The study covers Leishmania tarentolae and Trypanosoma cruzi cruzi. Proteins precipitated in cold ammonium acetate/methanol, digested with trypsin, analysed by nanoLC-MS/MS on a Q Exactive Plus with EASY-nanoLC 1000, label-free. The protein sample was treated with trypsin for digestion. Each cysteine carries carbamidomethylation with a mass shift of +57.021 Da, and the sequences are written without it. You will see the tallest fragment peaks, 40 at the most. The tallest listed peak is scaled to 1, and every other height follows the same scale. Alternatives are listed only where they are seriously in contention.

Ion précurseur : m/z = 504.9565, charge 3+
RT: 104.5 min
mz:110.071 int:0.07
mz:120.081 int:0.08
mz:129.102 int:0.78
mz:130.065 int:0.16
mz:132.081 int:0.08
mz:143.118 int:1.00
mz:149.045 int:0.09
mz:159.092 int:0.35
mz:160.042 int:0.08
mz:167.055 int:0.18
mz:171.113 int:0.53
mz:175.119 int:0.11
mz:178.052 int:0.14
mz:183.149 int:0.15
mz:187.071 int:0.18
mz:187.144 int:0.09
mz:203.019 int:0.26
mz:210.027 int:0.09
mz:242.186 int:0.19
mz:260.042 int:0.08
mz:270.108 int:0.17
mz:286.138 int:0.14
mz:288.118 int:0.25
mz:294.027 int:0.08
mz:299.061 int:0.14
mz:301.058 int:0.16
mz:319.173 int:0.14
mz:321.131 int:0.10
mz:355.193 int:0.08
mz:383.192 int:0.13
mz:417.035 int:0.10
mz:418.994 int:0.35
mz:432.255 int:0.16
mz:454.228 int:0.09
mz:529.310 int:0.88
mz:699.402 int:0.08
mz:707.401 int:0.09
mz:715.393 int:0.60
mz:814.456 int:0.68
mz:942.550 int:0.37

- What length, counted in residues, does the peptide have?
  Length: 14 residues.

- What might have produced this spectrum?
  VADATLKVWPLGSR (0.99)

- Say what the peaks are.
  y1 +R (175.119) | y3 +GS (319.173) | y4 +L (432.255) | y5 +P (529.310) | y6 +W (715.393) | y7 +V (814.456) | y8 +K (942.550) | y13++ (707.401) | b2 +VA (171.113) | b3 +D (286.138) | b7 (699.402) | a2 (143.118) | internal AD (187.071) | internal LK (242.186) | internal DAT-H2O (270.108) | internal DAT (288.118) | imm W (159.092)